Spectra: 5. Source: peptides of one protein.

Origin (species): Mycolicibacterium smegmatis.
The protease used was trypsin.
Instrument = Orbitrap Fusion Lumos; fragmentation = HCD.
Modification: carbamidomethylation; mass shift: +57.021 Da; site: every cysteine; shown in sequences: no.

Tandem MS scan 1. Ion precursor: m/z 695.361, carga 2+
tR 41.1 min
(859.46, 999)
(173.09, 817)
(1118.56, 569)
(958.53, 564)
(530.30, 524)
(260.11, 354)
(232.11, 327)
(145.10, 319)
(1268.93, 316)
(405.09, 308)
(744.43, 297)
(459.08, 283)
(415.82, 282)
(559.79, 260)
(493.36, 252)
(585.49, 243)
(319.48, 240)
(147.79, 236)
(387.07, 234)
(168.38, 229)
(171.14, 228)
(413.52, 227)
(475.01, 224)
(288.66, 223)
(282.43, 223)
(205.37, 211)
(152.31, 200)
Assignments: y7 (859.46), b2 (173.09), y9 (1118.56), y8 (958.53), y4 (530.30), internal VC (260.11), internal VC-CO (232.11), a2 (145.10), y6 (744.43), y9++ (559.79)
Best match: TAVCVDTILNQR
Estimated confidence: 0.99
Runners-up: none

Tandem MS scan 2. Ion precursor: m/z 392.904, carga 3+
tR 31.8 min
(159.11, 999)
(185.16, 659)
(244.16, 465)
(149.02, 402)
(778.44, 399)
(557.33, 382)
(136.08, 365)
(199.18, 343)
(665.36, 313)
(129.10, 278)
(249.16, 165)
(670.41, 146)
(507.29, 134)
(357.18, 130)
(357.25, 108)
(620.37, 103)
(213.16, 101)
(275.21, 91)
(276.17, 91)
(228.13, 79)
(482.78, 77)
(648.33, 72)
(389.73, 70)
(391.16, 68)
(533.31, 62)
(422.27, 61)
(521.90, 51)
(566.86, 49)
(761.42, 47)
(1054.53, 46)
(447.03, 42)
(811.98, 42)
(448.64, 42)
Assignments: a2 (185.16), y6 (778.44), y5 (665.36), y1-H2O (129.10), b9-NH3++ (507.29), internal INE (357.18), b2 (213.16), y2 (275.21), y8++ (482.78), y5-NH3 (648.33), y6++ (389.73), internal NEF (391.16), y4-H2O (533.31), y3 (422.27), y6-NH3 (761.42)
Best match: LVSVINEFKK
Estimated confidence: 0.99
Runners-up: none

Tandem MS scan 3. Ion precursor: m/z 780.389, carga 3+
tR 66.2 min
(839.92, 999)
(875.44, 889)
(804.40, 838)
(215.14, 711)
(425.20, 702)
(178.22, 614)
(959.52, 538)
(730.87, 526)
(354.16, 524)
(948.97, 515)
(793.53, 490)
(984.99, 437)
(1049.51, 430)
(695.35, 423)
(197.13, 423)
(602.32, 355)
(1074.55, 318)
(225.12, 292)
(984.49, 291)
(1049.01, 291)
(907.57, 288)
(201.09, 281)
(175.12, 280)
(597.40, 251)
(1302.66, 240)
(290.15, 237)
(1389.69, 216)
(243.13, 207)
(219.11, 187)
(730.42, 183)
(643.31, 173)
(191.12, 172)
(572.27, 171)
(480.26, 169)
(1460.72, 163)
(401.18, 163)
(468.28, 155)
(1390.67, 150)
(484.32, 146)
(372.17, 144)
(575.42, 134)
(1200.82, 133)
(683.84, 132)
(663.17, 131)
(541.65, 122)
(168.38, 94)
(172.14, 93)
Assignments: y16++ (839.92), y17++ (875.44), y15++ (804.40), a2 (215.14), b4-H2O (425.20), y9 (959.52), y14++ (730.87), b3-H2O (354.16), y18++ (948.97), y19++ isotope (984.99), y20++ isotope (1049.51), y13++ (695.35), y5 (602.32), y10 (1074.55), b2-H2O (225.12), y19++ (984.49), y20++ (1049.01), internal EA (201.09), y1 (175.12), y12 (1302.66), y2 (290.15), y13 (1389.69), b2 (243.13), internal AF (219.11), y6 (730.42), b6-H2O (643.31), internal AF-CO (191.12), b5-H2O (572.27), y9++ (480.26), y14 (1460.72), b3 (372.17)
Best match: ELEAFAAFASDLDAASKAQLDR
Estimated confidence: 0.99
Runners-up: none

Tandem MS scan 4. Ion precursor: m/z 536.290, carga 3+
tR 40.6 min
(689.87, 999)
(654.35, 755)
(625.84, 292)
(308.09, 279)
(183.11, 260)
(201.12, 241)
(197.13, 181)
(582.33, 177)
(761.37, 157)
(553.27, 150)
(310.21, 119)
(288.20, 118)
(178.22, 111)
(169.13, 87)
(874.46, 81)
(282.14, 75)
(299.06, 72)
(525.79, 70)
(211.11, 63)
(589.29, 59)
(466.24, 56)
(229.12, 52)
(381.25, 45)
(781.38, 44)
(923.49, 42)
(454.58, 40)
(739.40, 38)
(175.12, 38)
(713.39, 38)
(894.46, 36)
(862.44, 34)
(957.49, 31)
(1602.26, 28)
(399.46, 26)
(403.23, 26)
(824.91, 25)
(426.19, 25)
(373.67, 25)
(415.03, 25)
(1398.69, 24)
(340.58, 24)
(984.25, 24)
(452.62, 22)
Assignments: y12++ (689.87), y11++ (654.35), y10++ (625.84), a2 (201.12), y9++ (582.33), y4 (553.27), b3-H2O (282.14), y8++ (525.79), b2-H2O (211.11), y3 (466.24), b2 (229.12), y6 (781.38), b9-H2O (923.49), y13++ (739.40), y1 (175.12), b7 (713.39), y7 (894.46), b5-H2O (426.19)
Best match: EVAGSLRLDLSQYR
Estimated confidence: 0.99
Runners-up: none

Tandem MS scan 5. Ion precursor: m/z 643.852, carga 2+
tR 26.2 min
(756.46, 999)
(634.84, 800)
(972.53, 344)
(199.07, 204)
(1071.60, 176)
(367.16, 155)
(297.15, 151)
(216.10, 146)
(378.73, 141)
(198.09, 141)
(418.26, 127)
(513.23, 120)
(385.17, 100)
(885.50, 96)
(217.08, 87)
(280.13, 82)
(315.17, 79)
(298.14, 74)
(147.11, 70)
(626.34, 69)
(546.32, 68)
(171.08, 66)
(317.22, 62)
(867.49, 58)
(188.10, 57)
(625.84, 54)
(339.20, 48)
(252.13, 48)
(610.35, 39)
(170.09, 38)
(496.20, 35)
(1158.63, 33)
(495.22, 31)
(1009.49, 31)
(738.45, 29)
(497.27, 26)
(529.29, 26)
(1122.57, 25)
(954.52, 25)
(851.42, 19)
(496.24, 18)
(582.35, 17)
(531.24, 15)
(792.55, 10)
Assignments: y7 (756.46), prec-H2O++ (634.84), y9 (972.53), b2-NH3 (199.07), y10 (1071.60), b3-H2O (297.15), b2 (216.10), y7++ (378.73), b2-H2O (198.09), y4 (418.26), b5-H2O (513.23), b4-NH3 (385.17), y8 (885.50), internal SE (217.08), b3 (315.17), b3-NH3 (298.14), y1 (147.11), y5 (546.32), y3 (317.22), y8-H2O (867.49), a2 (188.10), internal PLQ (339.20), internal PLQTGI (610.35), y11 (1158.63), b10-H2O (1009.49), y7-H2O (738.45), internal PLQTG (497.27), y5-NH3 (529.29), b11-H2O (1122.57), y9-H2O (954.52), b8-H2O (851.42), b5 (531.24)
Best match: QSVSEPLQTGIK
Estimated confidence: 0.99
Runners-up: none

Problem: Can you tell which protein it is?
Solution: ATP synthase subunit alpha (atpA, A0R202).

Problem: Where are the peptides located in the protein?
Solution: QSVSEPLQTGIK (143-154), TAVCVDTILNQR (179-190), EVAGSLRLDLSQYR (388-401), ELEAFAAFASDLDAASKAQLDR (402-423), LVSVINEFKK (500-509).

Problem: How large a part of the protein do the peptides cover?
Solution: Covered: 70 of 548 residues = 13%.